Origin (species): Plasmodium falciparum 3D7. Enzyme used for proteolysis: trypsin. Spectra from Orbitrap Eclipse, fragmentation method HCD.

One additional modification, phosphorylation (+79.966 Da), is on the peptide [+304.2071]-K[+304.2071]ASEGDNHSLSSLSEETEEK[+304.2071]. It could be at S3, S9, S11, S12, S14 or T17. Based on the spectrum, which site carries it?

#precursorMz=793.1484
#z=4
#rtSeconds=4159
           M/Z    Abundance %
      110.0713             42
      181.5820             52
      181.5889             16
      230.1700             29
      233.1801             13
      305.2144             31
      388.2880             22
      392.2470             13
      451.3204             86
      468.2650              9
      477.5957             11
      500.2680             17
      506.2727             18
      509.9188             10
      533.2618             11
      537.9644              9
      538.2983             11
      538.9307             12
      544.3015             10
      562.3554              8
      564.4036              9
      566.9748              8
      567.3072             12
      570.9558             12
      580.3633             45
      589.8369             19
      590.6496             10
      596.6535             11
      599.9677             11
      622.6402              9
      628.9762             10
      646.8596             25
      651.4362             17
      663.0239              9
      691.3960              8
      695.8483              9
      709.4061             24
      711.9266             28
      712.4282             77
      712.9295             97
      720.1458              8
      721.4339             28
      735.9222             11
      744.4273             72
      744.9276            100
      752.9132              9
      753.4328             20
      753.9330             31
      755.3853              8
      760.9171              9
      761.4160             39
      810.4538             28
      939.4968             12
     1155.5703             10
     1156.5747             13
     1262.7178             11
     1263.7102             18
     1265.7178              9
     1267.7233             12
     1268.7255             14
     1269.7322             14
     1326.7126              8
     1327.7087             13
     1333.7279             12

Modified at S3: [+304.2071]-K[+304.2071]AS[+79.9663]EGDNHSLSSLSEETEEK[+304.2071]. The evidence from b8+++ at 509.9188 and b7++ at 695.8483 fits S3 and not S9. Putting the modification on S3 matches b8+++ at 509.9188, b9+++ at 538.9307 and b7++ at 695.8483; putting it on S11 does not. Take b8+++ at 509.9188, b9+++ at 538.9307 and b7++ at 695.8483: this evidence fits S3 and not S12.

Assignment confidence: 0.99
Assignments: Imm-H at 110.0713 | tag ion at 305.2144 | y1+ at 451.3204 | b8+++ at 509.9188 | b9+++ at 538.9307 | y2-H2O+ at 562.3554 | y2+ at 580.3633 | b6-H3PO4++ at 589.8369 | b7-H3PO4++ at 646.8596 | y3-H2O+ at 691.3960 | b7++ at 695.8483 | y3+ at 709.4061 | y4+ at 810.4538 | y5+ at 939.4968 | y7+ at 1155.5703 | y7+ iso1 at 1156.5747